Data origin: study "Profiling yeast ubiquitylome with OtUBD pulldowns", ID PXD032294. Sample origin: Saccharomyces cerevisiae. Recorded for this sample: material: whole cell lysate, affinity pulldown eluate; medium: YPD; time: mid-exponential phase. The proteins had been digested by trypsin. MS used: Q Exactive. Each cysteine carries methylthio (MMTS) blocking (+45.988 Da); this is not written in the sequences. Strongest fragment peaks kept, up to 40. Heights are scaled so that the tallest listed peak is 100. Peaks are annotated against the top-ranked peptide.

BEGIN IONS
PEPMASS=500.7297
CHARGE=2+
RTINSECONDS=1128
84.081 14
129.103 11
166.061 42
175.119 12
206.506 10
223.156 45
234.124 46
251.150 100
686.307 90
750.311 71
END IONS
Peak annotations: 175.119 is y1, 750.311 is y6, 251.150 is b2, 686.307 is y6-64, 223.156 is a2
Assignment: LHPM(ox)DSER
Assignment confidence: highly likely, 90%
PTMs: oxidation on M4; Elemental formula: C40H65N13O15S; Theoretical neutral mass: 999.4444 Da; Share of listed intensity explained: 72%; Bonds covered: 2 of 7; Measured neutral mass: 999.445 Da; Residues whose order the peaks leave open: L1-H2, P3-E7